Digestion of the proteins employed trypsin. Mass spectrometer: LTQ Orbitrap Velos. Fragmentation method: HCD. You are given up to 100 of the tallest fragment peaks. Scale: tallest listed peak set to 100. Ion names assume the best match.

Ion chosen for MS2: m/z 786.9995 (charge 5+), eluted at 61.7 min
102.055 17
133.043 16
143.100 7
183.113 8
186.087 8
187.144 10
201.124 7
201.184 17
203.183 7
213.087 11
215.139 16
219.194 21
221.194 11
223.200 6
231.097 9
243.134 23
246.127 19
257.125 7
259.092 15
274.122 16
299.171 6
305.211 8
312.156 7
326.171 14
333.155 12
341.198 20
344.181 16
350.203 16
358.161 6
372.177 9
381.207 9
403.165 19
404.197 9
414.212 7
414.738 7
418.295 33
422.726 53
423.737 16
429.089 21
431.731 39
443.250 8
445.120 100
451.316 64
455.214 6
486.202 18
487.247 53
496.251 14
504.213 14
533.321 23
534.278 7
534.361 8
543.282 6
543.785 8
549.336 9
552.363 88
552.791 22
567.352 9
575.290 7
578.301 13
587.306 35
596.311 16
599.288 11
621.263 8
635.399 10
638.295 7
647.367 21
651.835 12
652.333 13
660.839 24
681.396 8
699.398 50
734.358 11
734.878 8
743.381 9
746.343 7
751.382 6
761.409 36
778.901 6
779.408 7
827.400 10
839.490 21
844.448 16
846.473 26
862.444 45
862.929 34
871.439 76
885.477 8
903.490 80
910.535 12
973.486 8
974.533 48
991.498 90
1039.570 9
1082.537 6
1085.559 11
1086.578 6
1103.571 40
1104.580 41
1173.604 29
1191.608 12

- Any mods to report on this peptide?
  Yes. Modification(s): an iTRAQ 8-plex tag on the N-terminus, carbamidomethylation on C18, oxidation on M27 and an iTRAQ 8-plex tag on K29.

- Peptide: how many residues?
  29 residues.

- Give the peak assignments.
  y1 at 451.316, y2 at 552.363, y3 at 699.398, y3^2 at 350.203, y4 at 846.473, y4^2 at 423.737, y5 at 903.490, y6 at 974.533, y7 at 1103.571, b1 at 418.295, b2 at 533.321, b3 at 647.367, b4 at 761.409, b5 at 862.444, b6 at 991.498, b7 at 1104.580, b8 at 1191.608, y2-H2O at 534.361, y3-CH4SO at 635.399, y3-H2O at 681.396, y3-H2O^2 at 341.198, y5-CH4SO at 839.490, y5-H2O at 885.477, y6-CH4SO at 910.535, y7-CH4SO at 1039.570, y7-H2O at 1085.559, y7-H2O^2 at 543.282, b5-H2O at 844.448, b6-H2O at 973.486, b7-H2O at 1086.578, b8-H2O at 1173.604, internal LS-H2O at 183.113, internal AN at 186.087, internal TI-CO at 187.144, internal LS at 201.124, internal TE-H2O at 213.087, internal TI at 215.139, internal TE at 231.097, internal EL at 243.134, internal C(+57.02)I-CO at 246.127, internal ANA at 257.125, internal EE at 259.092, internal C(+57.02)I at 274.122, internal NAL at 299.171, internal TEL-H2O at 326.171, internal FAN at 333.155, internal TEL at 344.181, internal EEV at 358.161, internal LEE at 372.177, internal C(+57.02)IE at 403.165, internal FANA at 404.197, internal C(+57.02)IET at 504.213, immonium E at 102.055, immonium C(cam) at 133.043, whole tag at 305.211, y7-H2O^2 isotope at 543.785

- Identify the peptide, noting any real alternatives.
  (+304.21)-LDNNTELSFFANALEEVC(+57.02)IETIEAGFM(+15.99)TK(+304.21) (prob. 99%)

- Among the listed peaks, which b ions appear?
  b1, b2, b3, b4, b5, b6, b7 and b8.

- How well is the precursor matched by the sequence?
  The m/z calculates to 786.9978, so the error is +2.1 ppm.

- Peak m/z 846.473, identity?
  m/z 846.473 is due to y4, that is, the last 4 residues (FMTK), charge 1+.

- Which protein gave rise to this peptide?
  Isocitrate dehydrogenase [NADP] cytoplasmic (Idh1, P41562, Rattus norvegicus), residues 346 to 374.